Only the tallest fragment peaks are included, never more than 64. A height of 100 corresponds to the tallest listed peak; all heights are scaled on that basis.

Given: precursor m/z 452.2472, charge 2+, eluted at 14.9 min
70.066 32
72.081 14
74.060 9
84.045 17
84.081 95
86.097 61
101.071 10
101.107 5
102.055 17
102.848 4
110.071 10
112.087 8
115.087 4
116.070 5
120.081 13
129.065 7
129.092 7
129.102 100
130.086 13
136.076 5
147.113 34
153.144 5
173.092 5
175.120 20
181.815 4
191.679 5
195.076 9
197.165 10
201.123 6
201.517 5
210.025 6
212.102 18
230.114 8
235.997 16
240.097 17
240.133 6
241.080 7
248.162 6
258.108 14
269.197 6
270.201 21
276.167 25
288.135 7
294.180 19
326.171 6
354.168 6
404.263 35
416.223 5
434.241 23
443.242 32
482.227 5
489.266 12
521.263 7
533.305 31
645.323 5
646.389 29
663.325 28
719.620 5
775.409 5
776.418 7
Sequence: QELEKTR (confidence 0.99)
Mods: none
Calculated monoisotopic mass: 902.4821 Da
Precursor mass error: -2.5 ppm
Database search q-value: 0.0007
Measured neutral mass: 902.480 Da
Residues the ladder does not order: Q1-E2
Assigned peaks:
70.066 32 ?
72.081 14 ?
74.060 9 imm T
84.045 17 imm E-H2O
84.081 95 imm K-NH3
86.097 61 imm L/I
101.071 10 a1
101.107 5 imm K
102.055 17 imm E
102.848 4 ?
110.071 10 ?
112.087 8 imm R-NH3
115.087 4 ?
116.070 5 ?
120.081 13 ?
129.065 7 ?
129.092 7 ?
129.102 100 ?
130.086 13 ?
136.076 5 ?
147.113 34 ?
153.144 5 ?
173.092 5 ?
175.120 20 y1
181.815 4 ?
191.679 5 ?
195.076 9 ?
197.165 10 ?
201.123 6 ?
201.517 5 ?
210.025 6 ?
212.102 18 ?
230.114 8 a2
235.997 16 ?
240.097 17 b2-H2O
240.133 6 ?
241.080 7 b2-NH3
248.162 6 ?
258.108 14 b2
269.197 6 ?
270.201 21 ?
276.167 25 y2
288.135 7 ?
294.180 19 ?
326.171 6 ?
354.168 6 b3-NH3
404.263 35 y3
416.223 5 ?
434.241 23 ?
443.242 32 prec-H2O^2
482.227 5 b4-H2O
489.266 12 ?
521.263 7 ?
533.305 31 y4
645.323 5 ?
646.389 29 y5
663.325 28 ?
719.620 5 ?
775.409 5 ?
776.418 7 ?

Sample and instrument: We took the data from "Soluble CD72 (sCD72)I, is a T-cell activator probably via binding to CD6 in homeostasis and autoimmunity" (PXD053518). Sample from Homo sapiens. Experimental condition: material: activated CD4+ T cells; clinical group: healthy; extract: anti-V5 immunoprecipitation, in-gel tryptic digest. Digestion enzyme: trypsin. Measured on Q Exactive HF (HCD).